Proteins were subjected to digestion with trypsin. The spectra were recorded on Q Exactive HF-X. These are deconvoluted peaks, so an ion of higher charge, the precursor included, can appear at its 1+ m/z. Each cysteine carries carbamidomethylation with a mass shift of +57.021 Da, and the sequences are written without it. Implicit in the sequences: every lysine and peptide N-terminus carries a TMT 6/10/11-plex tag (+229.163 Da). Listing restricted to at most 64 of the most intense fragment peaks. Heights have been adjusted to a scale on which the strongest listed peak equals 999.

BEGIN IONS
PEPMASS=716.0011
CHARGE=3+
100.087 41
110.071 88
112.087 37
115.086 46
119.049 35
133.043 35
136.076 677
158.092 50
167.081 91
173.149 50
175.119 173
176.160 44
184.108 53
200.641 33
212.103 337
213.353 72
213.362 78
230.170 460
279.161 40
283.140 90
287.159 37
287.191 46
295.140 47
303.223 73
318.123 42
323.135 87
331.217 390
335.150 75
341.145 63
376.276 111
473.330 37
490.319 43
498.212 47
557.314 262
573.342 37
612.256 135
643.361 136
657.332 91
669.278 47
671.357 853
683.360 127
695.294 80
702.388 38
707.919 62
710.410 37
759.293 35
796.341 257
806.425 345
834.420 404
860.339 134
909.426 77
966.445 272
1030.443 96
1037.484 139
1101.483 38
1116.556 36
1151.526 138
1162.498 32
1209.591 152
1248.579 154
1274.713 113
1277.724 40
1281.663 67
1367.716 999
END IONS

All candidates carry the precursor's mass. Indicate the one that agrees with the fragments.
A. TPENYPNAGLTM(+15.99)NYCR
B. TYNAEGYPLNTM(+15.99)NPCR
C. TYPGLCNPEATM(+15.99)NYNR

It is A, TPENYPNAGLTM(+15.99)NYCR.

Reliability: secure, 99%
Interpreted peaks: 112.087 immonium R-NH3, 133.043 immonium C(cam), 136.076 immonium Y, 158.092 y1-NH3, 175.119 y1, 230.170 tag ion, 283.140 int. PNA, 303.223 a1, 318.123 y2-NH3, 323.135 int. PEN-H2O, 331.217 b1, 335.150 y2, 341.145 int. PEN, 498.212 y3, 557.314 b3, 612.256 y4, 643.361 a4, 671.357 b4, 695.294 y5-CH4SO, 759.293 y5, 796.341 y6-CH4SO, 806.425 a5, 834.420 b5, 860.339 y6, 909.426 y7-CH4SO, 966.445 y8-CH4SO, 1030.443 y8, 1037.484 y9-CH4SO, 1101.483 y9, 1116.556 b8, 1151.526 y10-CH4SO, 1248.579 y11-CH4SO